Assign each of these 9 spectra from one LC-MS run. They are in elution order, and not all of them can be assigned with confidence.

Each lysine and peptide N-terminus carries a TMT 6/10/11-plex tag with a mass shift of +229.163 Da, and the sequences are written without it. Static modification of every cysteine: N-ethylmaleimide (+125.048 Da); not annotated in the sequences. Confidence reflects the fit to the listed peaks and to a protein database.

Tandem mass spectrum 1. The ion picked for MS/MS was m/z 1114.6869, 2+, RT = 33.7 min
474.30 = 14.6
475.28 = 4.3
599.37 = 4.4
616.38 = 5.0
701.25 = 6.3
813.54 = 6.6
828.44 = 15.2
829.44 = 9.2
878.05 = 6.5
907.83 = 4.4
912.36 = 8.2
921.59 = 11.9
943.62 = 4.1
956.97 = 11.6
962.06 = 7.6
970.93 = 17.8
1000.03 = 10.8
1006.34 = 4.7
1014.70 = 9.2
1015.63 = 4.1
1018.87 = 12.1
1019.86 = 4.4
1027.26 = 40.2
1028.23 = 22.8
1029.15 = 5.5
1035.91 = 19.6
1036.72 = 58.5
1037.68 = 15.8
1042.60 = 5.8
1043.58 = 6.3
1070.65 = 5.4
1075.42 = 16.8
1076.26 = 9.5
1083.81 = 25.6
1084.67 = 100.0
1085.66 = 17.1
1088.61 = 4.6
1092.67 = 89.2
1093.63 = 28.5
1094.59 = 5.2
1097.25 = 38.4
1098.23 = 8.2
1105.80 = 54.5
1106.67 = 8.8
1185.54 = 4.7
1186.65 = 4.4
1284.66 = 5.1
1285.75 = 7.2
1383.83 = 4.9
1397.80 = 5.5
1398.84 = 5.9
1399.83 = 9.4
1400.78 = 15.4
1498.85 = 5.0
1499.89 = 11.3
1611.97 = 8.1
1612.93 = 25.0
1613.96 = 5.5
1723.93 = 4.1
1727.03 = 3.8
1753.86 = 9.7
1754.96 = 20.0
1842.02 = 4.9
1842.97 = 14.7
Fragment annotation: b_14++ = 1027.26 | y_7+ = 828.44 | y_4+ = 474.30 | y_14++ = 921.59 | b_11+ = 1753.86 | b_8+ = 1399.83 | a_7+ = 1014.70 | y_7+ M+1 = 829.44 | y_12+ = 1611.97 | b_5-NH3+ = 813.54 | y_10+ M+1 = 1398.84 | b_7+ = 1042.60 | y_10+ = 1397.80 | y_9+ = 1284.66 | y_11+ = 1498.85 | b_3+ = 616.38 | y_14+ = 1842.02 | y_8+ = 1185.54 | b_3-NH3+ = 599.37 | y_8+ M+1 = 1186.65 | y_4+ M+1 = 475.28 | b_6+ = 943.62 | y_13-NH3+ = 1723.93
Top candidate: RTEITIVKPQESVLR at M+1 [probable, 95%]
Bonds covered: 9 of 14; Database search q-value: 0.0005

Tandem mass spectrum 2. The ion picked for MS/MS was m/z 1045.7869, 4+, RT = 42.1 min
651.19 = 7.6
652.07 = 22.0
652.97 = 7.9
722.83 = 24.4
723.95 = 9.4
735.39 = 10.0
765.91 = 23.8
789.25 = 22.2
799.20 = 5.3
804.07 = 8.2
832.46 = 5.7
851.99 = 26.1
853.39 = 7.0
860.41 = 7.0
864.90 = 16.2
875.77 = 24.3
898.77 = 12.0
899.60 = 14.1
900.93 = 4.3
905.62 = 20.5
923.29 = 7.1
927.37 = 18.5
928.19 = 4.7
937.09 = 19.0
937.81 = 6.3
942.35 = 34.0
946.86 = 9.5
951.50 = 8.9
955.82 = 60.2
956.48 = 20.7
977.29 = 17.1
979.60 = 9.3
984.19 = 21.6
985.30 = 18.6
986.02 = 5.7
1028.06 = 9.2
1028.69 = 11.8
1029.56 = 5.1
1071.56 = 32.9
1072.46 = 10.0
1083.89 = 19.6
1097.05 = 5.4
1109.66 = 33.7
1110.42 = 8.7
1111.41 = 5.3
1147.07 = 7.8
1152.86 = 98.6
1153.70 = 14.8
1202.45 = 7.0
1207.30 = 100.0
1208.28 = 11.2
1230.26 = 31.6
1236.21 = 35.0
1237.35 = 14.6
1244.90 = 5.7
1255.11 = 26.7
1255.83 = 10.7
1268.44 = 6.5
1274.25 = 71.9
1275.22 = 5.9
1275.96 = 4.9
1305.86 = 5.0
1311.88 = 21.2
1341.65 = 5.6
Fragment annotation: b_26+++ = 1207.30 | b_25+++ = 1152.86 | b_29+++ = 1274.25 | b_27+++ = 1236.21 | b_20+++ = 942.35 | b_24+++ = 1109.66 | b_23+++ = 1071.56 | b_17+++ = 851.99 | b_18+++ = 875.77 | b_30+++ = 1311.88 | b_12++ = 1083.89 | y_7+ = 853.39 | b_9++ = 799.20
Top candidate: KKSPATPQAKPDGAAGMAAEEEEDEYSGGLC at M+1 [secure, 99%]
Bonds covered: 12 of 30; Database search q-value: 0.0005

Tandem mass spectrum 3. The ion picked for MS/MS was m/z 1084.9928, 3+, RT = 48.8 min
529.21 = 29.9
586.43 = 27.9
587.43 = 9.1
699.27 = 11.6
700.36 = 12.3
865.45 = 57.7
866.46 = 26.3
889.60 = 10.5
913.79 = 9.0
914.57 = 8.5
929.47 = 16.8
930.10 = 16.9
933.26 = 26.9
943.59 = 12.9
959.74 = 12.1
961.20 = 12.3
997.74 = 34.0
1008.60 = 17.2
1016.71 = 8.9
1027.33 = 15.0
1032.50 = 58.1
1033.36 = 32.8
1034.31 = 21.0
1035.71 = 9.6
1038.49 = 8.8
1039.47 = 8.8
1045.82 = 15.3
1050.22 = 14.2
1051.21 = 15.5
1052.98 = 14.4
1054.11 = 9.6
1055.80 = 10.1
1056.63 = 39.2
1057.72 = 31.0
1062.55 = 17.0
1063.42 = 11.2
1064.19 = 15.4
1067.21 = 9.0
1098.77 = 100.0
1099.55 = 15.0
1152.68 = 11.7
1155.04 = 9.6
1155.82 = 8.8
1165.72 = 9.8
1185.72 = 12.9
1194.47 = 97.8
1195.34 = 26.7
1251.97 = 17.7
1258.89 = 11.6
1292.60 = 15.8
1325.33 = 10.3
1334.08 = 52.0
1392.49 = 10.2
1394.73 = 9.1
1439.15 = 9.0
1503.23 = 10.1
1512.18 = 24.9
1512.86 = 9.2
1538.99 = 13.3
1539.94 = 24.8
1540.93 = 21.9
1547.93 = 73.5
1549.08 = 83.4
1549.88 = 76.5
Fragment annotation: b_13++ = 1098.77 | y_15++ = 1194.47 | b_3+ = 865.45 | b_15++ = 1334.08 | y_5+ = 1056.63 | b_11++ = 997.74 | y_5+ M+1 = 1057.72 | y_3+ = 586.43 | b_10++ = 933.26 | b_3+ M+1 = 866.46 | y_16++ = 1251.97 | y_10++ = 929.47 | y_4+ = 943.59 | b_17+++ = 959.74 | b_6+ = 1152.68 | y_7+ = 1258.89 | y_14++ = 1165.72 | b_14++ = 1155.04 | y_3+ M+1 = 587.43 | b_8+ = 1394.73 | b_17++ = 1439.15
Top candidate: YKDGTELELKESDIKPLK at M+1 [secure, 99%]
Bonds covered: 11 of 17; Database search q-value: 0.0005

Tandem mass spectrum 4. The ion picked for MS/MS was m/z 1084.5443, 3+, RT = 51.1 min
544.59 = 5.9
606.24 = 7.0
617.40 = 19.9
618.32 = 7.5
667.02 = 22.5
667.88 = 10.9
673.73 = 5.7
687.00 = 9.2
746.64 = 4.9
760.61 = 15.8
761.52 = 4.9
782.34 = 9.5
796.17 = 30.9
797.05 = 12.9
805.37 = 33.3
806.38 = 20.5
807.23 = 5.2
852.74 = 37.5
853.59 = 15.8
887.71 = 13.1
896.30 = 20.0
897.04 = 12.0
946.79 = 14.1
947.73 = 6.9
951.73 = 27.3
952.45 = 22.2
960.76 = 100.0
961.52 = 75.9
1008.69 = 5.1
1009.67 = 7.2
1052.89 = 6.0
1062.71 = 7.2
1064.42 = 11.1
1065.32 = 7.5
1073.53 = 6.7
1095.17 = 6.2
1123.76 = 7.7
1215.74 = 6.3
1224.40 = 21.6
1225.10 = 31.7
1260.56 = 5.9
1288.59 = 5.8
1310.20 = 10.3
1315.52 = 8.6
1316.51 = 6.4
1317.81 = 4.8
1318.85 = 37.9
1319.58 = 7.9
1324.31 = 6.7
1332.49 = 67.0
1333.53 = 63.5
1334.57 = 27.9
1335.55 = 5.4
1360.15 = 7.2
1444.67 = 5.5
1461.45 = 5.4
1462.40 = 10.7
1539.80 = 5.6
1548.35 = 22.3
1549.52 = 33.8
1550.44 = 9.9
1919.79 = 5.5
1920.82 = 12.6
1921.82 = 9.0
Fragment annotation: b_13++ = 960.76 | y_15+ = 1332.49 | y_15+ M+1 = 1333.53 | b_11++ = 852.74 | y_9+ = 805.37 | b_10++ = 796.17 | y_15++ = 667.02 | b_19++ = 1224.40 | y_9+ M+1 = 806.38 | b_12++ = 896.30 | b_4+ = 617.40 | b_9++ = 760.61 | y_12+ = 1064.42 | b_8++ = 687.00 | y_15-NH3+ or b_22-NH3++ = 1315.52 | y_12+ M+1 = 1065.32 | y_6+ = 606.24 | b_6++ = 544.59 | b_13+ = 1919.79
Top candidate: TNGDKIGCFALSEPGNGSDAGAASTTAR [probable, 90%]
Bonds covered: 11 of 27; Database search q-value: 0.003

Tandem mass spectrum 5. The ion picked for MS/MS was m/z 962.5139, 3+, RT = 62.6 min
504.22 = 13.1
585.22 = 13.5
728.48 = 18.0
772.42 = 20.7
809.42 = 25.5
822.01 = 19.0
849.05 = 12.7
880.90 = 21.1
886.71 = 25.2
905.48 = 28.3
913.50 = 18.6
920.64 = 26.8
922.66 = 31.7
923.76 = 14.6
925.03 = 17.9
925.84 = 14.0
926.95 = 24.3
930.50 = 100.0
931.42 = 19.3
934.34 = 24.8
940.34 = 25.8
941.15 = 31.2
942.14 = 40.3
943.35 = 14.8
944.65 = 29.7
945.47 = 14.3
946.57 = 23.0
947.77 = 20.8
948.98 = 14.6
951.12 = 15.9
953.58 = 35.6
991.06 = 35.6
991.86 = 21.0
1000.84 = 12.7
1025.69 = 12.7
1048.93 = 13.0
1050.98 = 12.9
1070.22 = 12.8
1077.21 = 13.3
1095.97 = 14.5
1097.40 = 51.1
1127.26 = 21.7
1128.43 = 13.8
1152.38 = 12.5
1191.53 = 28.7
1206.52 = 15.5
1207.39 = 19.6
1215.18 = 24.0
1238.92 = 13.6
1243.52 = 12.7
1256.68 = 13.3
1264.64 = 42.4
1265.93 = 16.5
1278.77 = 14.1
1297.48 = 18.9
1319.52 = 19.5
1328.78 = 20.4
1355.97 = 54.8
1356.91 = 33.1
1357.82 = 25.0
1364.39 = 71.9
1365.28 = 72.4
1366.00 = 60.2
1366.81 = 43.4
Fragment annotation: b_20++ = 1355.97 | y_20++ = 1264.64 | b_13++ = 991.06 | b_17++ = 1191.53 | y_8+ = 905.48 | y_14++ or b_6+ = 886.71 | y_19++ = 1215.18 | b_16++ = 1127.26 | y_12++ = 772.42 | y_13++ = 822.01 | b_3+ = 585.22 | y_4+ = 504.22 | y_16++ = 1050.98 | b_15++ = 1070.22 | y_15++ = 1000.84 | b_8+ = 1243.52
Top candidate: QVQSLTCEVD[Dehydrated]ALKGTNESLER [favoured, 80%]; else other [outside chance, 20%]

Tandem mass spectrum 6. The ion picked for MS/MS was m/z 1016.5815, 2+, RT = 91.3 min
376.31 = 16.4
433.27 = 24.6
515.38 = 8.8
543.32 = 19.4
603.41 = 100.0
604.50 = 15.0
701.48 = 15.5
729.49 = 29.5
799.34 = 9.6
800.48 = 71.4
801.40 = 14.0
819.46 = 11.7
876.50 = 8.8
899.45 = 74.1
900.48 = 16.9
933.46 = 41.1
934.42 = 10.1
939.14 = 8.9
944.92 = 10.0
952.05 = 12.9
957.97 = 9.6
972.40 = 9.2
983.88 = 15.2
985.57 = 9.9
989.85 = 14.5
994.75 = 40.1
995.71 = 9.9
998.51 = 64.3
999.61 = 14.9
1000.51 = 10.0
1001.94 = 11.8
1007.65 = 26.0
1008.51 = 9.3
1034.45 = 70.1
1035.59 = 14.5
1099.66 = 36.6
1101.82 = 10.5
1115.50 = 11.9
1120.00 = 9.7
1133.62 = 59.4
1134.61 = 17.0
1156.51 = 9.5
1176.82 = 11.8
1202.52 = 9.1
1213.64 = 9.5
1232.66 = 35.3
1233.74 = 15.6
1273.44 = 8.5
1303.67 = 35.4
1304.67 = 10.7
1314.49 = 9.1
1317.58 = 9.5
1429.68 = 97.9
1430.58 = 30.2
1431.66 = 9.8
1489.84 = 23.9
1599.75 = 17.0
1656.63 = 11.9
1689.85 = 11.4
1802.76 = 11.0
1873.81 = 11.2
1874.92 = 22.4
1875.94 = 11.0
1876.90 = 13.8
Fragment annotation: y_4+ = 603.41 | b_12+ = 1429.68 | b_6+ = 899.45 | b_5+ = 800.48 | y_9+ = 1034.45 | b_7+ = 998.51 | y_10+ = 1133.62 | y_8+ = 933.46 | b_8+ = 1099.66 | y_12+ = 1303.67 | y_11+ = 1232.66 | b_12+ M+1 = 1430.58 | b_4+ = 729.49 | p-H2O++ = 1007.65 | y_2+ = 433.27 | y_13+ = 1489.84 | b_3+ = 543.32 | y_10+ M+1 = 1134.61 | b_14+ = 1599.75 | b_6+ M+1 = 900.48 | y_1+ = 376.31 | y_11+ M+1 = 1233.74 | a_4+ or y_5-NH3+ = 701.48 | y_4+ M+1 = 604.50 | b_7+ M+1 = 999.61 | y_9+ M+1 = 1035.59 | y_6+ = 819.46 | y_15+ = 1689.85 | y_12+ M+1 = 1304.67 | y_8+ M+1 = 934.42 | b_10+ = 1213.64 | b_9+ = 1156.51 | a_3+ = 515.38 | y_7+ = 876.50
Top candidate: LGE[Methyl]WAVVTGGTDGIGK [probable, 85%]; else other [outside chance, 15%]
Bonds covered: 12 of 15; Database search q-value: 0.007

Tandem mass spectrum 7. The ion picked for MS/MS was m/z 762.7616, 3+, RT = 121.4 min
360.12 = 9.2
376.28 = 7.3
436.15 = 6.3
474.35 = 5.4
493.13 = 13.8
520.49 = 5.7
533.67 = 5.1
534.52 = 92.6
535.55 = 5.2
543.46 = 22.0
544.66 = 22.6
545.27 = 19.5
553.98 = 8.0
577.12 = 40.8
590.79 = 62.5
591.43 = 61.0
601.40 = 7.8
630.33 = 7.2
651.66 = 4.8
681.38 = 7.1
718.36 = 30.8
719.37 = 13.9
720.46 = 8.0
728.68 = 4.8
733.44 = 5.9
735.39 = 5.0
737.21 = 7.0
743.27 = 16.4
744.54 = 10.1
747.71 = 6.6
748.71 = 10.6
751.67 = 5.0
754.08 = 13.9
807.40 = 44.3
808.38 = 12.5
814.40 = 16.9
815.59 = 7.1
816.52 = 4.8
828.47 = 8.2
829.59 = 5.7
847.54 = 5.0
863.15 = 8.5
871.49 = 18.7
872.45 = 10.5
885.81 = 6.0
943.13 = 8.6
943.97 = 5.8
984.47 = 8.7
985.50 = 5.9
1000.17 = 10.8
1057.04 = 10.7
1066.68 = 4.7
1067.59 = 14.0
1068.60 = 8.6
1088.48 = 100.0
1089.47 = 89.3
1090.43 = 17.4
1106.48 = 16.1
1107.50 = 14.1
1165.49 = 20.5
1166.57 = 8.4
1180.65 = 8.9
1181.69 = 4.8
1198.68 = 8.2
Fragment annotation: y_9+ = 1088.48 | b_9-H2O++ = 534.52 | b_10-H2O++ = 590.79 | y_9++ = 544.66 | b_9++ = 543.46 | b_7+ = 871.49 | b_6+ = 814.40 | b_5+ = 743.27 | b_9-H2O+ = 1067.59 | b_18++ = 1057.04 | b_7+ M+1 = 872.45 | b_10-H2O+ = 1180.65 | b_8+ = 984.47 | b_16++ = 943.13 | b_9-H2O+ M+1 = 1068.60 | y_7+ = 828.47 | b_10+ = 1198.68 | y_10++ = 601.40 | b_6+ M+1 = 815.59 | b_8+ M+1 = 985.50 | y_7+ M+1 = 829.59 | b_10-H2O+ M+1 = 1181.69
Top candidate: ALSEIAGITLPYD[Dehydrated]TLDQVR [outside chance, 15%]; else ALSEIAGITLPYDT[Dehydrated]LDQVR [outside chance, 10%]; else ALSEIAGITLPYDTLD[Dehydrated]QVR [outside chance, 10%]; else other [favoured, 65%]

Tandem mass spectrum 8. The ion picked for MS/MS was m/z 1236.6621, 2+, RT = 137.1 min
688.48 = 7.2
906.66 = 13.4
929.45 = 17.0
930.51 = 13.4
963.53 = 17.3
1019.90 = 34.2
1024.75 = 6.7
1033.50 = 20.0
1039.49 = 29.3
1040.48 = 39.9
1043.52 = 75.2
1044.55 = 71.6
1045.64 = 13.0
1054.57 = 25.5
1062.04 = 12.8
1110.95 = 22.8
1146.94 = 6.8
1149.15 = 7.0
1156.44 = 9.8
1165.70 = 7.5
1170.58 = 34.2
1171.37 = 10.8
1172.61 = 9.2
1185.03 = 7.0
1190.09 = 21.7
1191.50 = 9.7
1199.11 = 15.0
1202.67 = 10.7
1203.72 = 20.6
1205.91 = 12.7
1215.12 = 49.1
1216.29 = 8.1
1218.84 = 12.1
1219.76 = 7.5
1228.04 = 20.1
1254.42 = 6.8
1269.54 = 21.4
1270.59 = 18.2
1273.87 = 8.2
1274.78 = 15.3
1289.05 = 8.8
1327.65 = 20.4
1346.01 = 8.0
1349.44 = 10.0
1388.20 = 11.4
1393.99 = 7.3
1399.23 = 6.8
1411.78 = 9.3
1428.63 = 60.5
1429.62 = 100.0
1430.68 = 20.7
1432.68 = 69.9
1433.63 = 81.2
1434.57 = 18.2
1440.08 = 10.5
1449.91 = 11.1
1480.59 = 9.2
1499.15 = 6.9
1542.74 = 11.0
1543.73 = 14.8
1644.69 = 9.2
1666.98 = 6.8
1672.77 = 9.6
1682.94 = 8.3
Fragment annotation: b_11+ = 1433.63 | y_14+ = 1428.63 | y_11+ = 1039.49 | b_11+ M+1 = 1434.57 | b_10+ = 1270.59 | b_7+ = 929.45 | y_15+ = 1543.73 | y_12+ = 1202.67 | y_16+ = 1672.77 | b_13+ = 1644.69
Top candidate: FGPGVIEN[Deamidated]PEYPNPALLSLTGG [uncertain, 40%]; else FGPGVIENPEYPN[Deamidated]PALLSLTGG [outside chance, 25%]; else other [outside chance, 35%]

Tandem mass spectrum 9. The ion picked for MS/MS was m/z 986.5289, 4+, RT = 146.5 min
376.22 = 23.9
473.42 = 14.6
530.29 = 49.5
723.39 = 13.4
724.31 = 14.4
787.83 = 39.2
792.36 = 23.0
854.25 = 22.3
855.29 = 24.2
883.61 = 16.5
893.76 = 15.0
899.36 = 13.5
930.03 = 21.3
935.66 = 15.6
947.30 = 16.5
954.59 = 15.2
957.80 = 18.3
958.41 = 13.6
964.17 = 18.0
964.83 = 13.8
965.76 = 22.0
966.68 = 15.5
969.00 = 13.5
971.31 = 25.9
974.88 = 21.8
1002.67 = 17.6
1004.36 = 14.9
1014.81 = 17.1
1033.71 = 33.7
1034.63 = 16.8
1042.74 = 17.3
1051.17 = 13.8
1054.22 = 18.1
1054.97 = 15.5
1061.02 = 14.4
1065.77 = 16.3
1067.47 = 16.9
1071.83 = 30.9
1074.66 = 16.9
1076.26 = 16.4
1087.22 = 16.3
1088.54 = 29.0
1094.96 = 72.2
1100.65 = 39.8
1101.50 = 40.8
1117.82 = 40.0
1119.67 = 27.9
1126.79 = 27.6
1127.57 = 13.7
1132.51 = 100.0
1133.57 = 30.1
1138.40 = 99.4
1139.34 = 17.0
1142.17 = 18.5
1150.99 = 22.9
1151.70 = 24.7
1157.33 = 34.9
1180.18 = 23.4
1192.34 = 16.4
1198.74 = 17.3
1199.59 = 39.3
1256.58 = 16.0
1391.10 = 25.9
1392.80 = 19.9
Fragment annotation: y_3+ = 530.29 | b_20++ = 1199.59 | y_17++ = 1071.83 | b_23++ = 1391.10 | b_5+ = 855.29 | y_1+ = 376.22 | y_22+++ = 883.61 | b_21++ = 1256.58 | b_6+ = 954.59 | y_2+ or y_7++ = 473.42
Top candidate: VTDYFVVAGLTDTSTLLDQEINRTDTNSIGPK at M+1 [favoured, 75%]; else other [outside chance, 25%]

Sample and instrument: The sample under study is from Mus musculus. enzyme=trypsin. Mass spectrometer LTQ Orbitrap Velos, fragmentation CID. Fragments were measured at unit resolution, so match them within 0.5 m/z.